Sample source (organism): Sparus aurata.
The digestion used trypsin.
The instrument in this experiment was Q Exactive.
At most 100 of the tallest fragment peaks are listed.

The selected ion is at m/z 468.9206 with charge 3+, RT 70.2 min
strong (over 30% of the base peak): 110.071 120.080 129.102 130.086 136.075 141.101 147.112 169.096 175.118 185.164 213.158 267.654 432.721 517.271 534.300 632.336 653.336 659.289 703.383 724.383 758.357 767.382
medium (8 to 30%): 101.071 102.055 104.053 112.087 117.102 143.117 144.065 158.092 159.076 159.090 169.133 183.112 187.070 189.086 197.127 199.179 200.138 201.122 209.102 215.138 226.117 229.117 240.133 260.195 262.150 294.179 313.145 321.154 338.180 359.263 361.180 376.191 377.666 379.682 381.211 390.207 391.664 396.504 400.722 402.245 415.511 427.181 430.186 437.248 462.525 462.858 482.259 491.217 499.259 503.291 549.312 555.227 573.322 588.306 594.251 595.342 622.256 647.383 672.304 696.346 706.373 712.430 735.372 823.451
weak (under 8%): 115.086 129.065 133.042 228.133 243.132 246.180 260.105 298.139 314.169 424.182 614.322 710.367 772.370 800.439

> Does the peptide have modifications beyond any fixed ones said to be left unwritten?
Yes - carbamidomethylation on C2.

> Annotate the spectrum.
175.118 is y1 +R, 338.180 is y2 +Y, 437.248 is y3 +V, 534.300 is y4 +P, 267.654 is y4^2, 647.383 is y5 +I, 573.322 is y9^2, 653.336 is y10^2 +C(cam), 260.105 is b2 +VC(cam), 758.357 is b6, 379.682 is b6^2, 158.092 is y1-NH3, 321.154 is y2-NH3, 517.271 is y4-NH3, 499.259 is int. NRLD, 112.087 is immonium R-NH3, 133.042 is immonium C(cam), 136.075 is immonium Y

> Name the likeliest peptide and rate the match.
1) VC(cam)NRLDIPVYR [99%]

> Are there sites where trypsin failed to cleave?
It contains 1, located after R4.

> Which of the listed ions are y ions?
y1, y2, y3, y4, y5, y9 and y10.

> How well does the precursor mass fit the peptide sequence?
Compared with the calculated m/z (468.9187), the error amounts to +4.0 ppm.

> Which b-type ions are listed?
b2 and b6.